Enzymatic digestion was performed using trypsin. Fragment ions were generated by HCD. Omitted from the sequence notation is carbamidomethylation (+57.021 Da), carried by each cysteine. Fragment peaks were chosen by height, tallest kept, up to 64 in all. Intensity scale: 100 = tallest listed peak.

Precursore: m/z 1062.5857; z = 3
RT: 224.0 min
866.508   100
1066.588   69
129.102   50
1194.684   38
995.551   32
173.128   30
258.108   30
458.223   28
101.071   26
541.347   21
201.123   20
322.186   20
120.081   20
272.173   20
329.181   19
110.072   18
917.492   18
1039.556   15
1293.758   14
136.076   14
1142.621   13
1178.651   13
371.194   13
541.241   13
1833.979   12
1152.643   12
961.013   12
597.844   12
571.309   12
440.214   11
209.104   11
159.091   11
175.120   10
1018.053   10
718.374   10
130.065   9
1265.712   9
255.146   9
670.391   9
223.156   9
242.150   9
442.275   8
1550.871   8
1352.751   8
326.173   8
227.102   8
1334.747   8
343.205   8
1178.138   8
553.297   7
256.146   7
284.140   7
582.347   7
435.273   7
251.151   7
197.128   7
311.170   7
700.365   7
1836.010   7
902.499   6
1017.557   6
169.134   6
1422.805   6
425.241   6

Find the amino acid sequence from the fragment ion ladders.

Precursor at m/z 1062.5857 and 3+, hence neutral mass 3184.735 Da.

The y ions, taken from the C-terminus, build up from water plus a proton (19.018):
y1 175.120: +156.102 = R
y2 272.173: +97.053 = P
y3 343.205: +71.032 = A
y4 442.275: +99.070 = V
y5 541.347: +99.072 = V
y6 670.391: +129.044 = E
y8 866.508: +196.117 = a gap that could be P + V
y9 995.551: +129.043 = E
y10 1066.588: +71.037 = A
y11 1194.684: +128.096 = K
y12 1293.758: +99.074 = V
y13 1422.805: +129.047 = E
y ion 1550.871: +128.066 = a gap that could be Q, or A + G
Final y -> MH+: 1634.87 = an unresolved gap

b series | from N-terminus | start H+ (1.007):
b2 201.123: +200.116 = a gap that could be L/I + S, or T + V
b3 329.181: +128.058 = Q
b4 458.223: +129.042 = E
b5 571.309: +113.086 = L/I
b6 718.374: +147.065 = F
b8 902.499: +184.125 = a gap that could be A + L/I
b9 1039.556: +137.057 = H
b10 1152.643: +113.087 = L/I
b11 1265.712: +113.069 = L/I
b12 1352.751: +87.039 = S

Joining the ladders at b 1352.751 and y 1550.871: 283.13 = a gap that could be P + W

Result: <gap 200.116>QELF<gap 184.125>HLLS<gap 283.13><gap 128.066>EVKAE<gap 196.117>EVVAPR, incomplete where a mass is shown. L = Leu or Ile.

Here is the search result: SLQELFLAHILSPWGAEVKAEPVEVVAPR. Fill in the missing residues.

200.116 Da is SL, whose residues add up to 200.116.
184.125 Da is LA, whose residues add up to 184.121.
283.13 Da is PW, whose residues add up to 283.132.
128.066 Da is GA, whose residues add up to 128.059.
196.117 Da is PV, whose residues add up to 196.121.
The peptide's calculated mass is 3184.728 Da.

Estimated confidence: almost certain
What each peak is: 175.120: y1 | 272.173: y2 | 343.205: y3 | 442.275: y4 | 541.347: y5 | 670.391: y6 | 866.508: y8 | 995.551: y9 | 1066.588: y10 | 1194.684: y11 | 597.844: y11^2 | 1293.758: y12 | 1422.805: y13 | 1550.871: y15 | 1833.979: y17 | 917.492: y17^2 | 961.013: y18^2 | 1017.557: y19^2 | 1142.621: y21^2 | 1178.138: y22^2 | 201.123: b2 | 329.181: b3 | 458.223: b4 | 571.309: b5 | 718.374: b6 | 902.499: b8 | 1039.556: b9 | 1152.643: b10 | 1265.712: b11 | 1352.751: b12 | 255.146: y2-NH3 | 425.241: y8-NH3^2 | 311.170: b3-H2O | 440.214: b4-H2O | 553.297: b5-H2O | 700.365: b6-H2O | 1334.747: b12-H2O | 173.128: a2 | 169.134: PV-CO internal | 197.128: PV internal | 209.104: AH internal | 223.156: HI-CO internal | 227.102: EP internal | 242.150: LQ internal | 251.151: HI internal | 256.146: PW-CO internal | 258.108: QE internal | 284.140: PW internal | 322.186: LAH internal | 326.173: EPV internal | 371.194: LQE internal | 435.273: LAHI internal | 541.241: PWGAE internal | 101.071: imm(Q) | 110.072: imm(H) | 120.081: imm(F) | 159.091: imm(W) | 1018.053: y19^2+i